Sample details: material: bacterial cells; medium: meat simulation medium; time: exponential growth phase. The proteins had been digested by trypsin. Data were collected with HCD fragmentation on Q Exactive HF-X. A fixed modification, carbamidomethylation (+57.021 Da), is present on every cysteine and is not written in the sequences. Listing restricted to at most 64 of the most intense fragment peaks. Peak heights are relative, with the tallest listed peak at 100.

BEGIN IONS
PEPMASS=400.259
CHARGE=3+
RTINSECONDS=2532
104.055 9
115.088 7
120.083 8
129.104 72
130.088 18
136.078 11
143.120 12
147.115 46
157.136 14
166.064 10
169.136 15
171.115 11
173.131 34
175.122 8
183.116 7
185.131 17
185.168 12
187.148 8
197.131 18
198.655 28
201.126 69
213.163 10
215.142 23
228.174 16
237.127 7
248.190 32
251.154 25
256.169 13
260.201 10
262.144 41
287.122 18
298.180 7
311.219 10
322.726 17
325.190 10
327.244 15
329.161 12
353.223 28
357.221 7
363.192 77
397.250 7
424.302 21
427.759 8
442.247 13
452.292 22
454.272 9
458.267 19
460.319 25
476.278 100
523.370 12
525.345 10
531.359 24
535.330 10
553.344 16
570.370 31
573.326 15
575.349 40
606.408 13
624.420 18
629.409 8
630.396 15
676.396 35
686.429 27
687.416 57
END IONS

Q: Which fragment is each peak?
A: [(147.115, "y1"), (262.144, "y2"), (363.192, "y3"), (476.278, "y4"), (575.349, "y5"), (676.396, "y6"), (228.174, "b2"), (327.244, "b3"), (424.302, "b4"), (523.370, "b5"), (624.420, "b6"), (129.104, "y1-H2O"), (130.088, "y1-NH3"), (458.267, "y4-H2O"), (427.759, "y8-H2O^2"), (606.408, "b6-H2O"), (298.180, "PVT internal"), (397.250, "VPVT internal")]

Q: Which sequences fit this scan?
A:
- VKVPVTVLTDK: 99%

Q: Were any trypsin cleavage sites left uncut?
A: The enzyme failed to cut after K2, giving a count of 1.

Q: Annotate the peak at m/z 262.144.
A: The ion observed at m/z 262.144 is y2. It represents the last 2 residues (DK), charge 1+.

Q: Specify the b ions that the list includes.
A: b2, b3, b4, b5 and b6.